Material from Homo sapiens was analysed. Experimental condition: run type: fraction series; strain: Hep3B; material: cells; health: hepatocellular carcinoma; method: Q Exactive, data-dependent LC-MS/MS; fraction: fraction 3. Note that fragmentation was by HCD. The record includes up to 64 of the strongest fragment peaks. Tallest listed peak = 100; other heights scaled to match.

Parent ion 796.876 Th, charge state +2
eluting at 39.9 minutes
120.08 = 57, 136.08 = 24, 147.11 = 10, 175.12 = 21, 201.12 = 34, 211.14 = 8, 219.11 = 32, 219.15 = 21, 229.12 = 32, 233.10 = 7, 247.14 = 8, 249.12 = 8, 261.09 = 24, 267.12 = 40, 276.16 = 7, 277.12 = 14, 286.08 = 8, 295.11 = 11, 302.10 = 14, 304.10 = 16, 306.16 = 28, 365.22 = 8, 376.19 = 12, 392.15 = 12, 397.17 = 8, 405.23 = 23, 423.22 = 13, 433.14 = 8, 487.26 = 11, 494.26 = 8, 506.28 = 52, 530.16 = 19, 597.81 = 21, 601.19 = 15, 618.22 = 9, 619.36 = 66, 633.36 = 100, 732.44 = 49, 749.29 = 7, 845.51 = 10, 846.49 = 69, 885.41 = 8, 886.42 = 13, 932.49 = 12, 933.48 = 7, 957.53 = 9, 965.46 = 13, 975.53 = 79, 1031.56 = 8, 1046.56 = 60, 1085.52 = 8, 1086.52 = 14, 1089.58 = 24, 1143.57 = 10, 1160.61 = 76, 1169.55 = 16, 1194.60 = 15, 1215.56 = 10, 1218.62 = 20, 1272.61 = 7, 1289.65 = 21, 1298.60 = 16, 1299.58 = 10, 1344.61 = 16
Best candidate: GDMENAENILTVMR [very strong, 99%]
Modified residues: none; Formula: C64H109N19O24S2; Theoretical neutral mass: 1591.7334 Da; Cleavages seen: 11 of 13; Protein: Leucine-rich PPR motif-containing protein, mitochondrial (LRPPRC, P42704); Protein positions: 246-259; Protein's organism: Homo sapiens; Neutral mass: 1591.737 Da; Residues the ladder does not order: G1-M3
Labelled peaks: 175.12 (y1), 201.12 (int(TV)), 233.10 (int(ME-CO)), 261.09 (int(ME)), 286.08 (b3-H2O), 304.10 (b3), 306.16 (y2), 405.23 (y3), 433.14 (b4), 506.28 (y4), 530.16 (b5-NH3), 601.19 (b6-NH3), 618.22 (b6), 619.36 (y5), 732.44 (y6), 846.49 (y7), 957.53 (y8-H2O), 975.53 (y8), 1046.56 (y9), 1143.57 (y10-NH3), 1160.61 (y10), 1272.61 (y11-NH3), 1289.65 (y11)